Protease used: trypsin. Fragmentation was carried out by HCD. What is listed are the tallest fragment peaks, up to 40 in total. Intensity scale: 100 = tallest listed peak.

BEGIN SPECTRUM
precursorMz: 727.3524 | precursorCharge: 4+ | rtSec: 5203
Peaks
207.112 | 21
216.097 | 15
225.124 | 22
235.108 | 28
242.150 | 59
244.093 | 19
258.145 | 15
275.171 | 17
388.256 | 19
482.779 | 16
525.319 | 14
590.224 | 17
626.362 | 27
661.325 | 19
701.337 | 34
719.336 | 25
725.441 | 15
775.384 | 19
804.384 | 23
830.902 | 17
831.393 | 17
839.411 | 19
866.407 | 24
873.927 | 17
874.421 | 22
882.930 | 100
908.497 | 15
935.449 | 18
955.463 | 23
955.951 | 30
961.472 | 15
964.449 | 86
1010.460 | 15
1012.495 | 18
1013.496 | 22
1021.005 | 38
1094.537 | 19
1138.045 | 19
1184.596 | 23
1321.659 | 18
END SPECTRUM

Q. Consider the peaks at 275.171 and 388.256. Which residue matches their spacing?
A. Difference 113.085, in line with leucine or isoleucine (L/I) (residue mass 113.084).

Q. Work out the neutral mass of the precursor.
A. Take the m/z, subtract 1.00728, multiply what remains by 4, and you get 2905.380 Da.

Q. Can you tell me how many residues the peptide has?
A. 24 residues long.

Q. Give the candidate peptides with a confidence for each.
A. LQQDFSFLYSQLN(+0.98)HTENDVTHLQK (very likely, 90%); LQQDFSFLYSQ(+0.98)LNHTENDVTHLQK (long shot, 5%)
The site of the modification is ambiguous.

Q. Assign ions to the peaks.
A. 207.112 (int(FS-CO)) | 216.097 (int(SQ)) | 225.124 (b2-NH3) | 235.108 (int(FS)) | 242.150 (b2) | 244.093 (int(QD)) | 258.145 (y2-NH3) | 275.171 (y2) | 388.256 (y3) | 525.319 (y4) | 626.362 (y5) | 661.325 (y11++) | 701.337 (b6-H2O) | 719.336 (b6) | 725.441 (y6) | 775.384 (y13++) | 830.902 (y14-NH3++) | 839.411 (y14++) | 866.407 (b7) | 873.927 (y15-H2O++) | 874.421 (y15-NH3++) | 882.930 (y15++) | 955.463 (y16-H2O++) | 955.951 (y16-NH3++) | 961.472 (b8-H2O) | 964.449 (y16++) | 1012.495 (y17-NH3++) | 1021.005 (y17++) | 1094.537 (y18++) | 1138.045 (y19++) | 1184.596 (y10) | 1321.659 (y11)

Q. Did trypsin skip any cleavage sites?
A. None present.

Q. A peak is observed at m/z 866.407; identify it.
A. The peak at m/z 866.407 is b7: the first 7 residues (LQQDFSF), charge 1+.

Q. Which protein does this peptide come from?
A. EMILIN-2 (EMILIN2, Q9BXX0), residues 604 to 627.